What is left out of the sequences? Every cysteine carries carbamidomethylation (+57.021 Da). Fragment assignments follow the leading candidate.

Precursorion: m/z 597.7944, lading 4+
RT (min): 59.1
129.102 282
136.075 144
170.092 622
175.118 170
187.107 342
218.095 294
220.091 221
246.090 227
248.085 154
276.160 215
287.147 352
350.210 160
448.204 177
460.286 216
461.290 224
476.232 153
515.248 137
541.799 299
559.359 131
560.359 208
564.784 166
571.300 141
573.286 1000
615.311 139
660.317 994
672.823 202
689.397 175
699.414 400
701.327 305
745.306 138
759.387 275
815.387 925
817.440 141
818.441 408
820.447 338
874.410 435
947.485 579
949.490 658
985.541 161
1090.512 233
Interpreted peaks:
y1-18	129.102
VS internal	187.107
y2	276.160
y5^2+	287.147
y4	476.232
b10^2+	515.248
b11^2+	564.784
y5	573.286
b12^2+	615.311
y6	660.317
b13^2+	672.823
b14^2+	701.327
b7	745.306
y7	759.387
b16^2+	815.387
y8	874.410
Sequence: GSGREEEKGVVTN[Deamidated]GLDVSPAEEK - 40%; alternatively none of these - 60%

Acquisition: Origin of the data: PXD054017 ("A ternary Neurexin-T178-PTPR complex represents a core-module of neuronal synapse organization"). The study's record names Mus musculus and Rattus norvegicus. Recorded for this sample: material: brain membrane fraction; treatment: none (input membranes); method: Q Exactive HF-X, HCD top25. Peptides were produced with trypsin as the protease. The spectra were recorded with HCD fragmentation.